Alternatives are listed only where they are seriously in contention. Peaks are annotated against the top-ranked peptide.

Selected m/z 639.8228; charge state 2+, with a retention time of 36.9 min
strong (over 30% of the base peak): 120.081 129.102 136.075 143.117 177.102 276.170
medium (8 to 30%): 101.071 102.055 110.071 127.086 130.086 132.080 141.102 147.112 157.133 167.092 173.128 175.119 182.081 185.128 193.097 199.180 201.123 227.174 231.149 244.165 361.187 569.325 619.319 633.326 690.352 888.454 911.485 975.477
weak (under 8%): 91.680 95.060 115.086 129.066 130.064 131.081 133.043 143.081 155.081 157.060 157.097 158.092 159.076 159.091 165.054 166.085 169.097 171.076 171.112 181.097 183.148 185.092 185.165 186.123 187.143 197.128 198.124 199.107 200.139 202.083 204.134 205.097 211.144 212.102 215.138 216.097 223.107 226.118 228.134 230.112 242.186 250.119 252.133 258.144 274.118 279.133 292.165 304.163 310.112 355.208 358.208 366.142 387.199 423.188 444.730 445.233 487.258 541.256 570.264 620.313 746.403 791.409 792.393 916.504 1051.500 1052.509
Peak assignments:
102.055,E immonium
120.081,F immonium
129.102,y1-H2O
130.086,y1-NH3
147.112,y1
177.102,a1
205.097,b1
228.134,internal-VGA
258.144,y2-H2O
276.170,a2
304.163,b2
361.187,b3
423.188,y3
569.325,y5-CH4SO
633.326,y5
911.485,y9-CH4SO
975.477,y9
Possible sequences: {"(cam)-FVGAVDPIM(ox)EK": 0.55}

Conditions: Experimental condition: material: liver. enzyme=trypsin. Fragmentation used: HCD.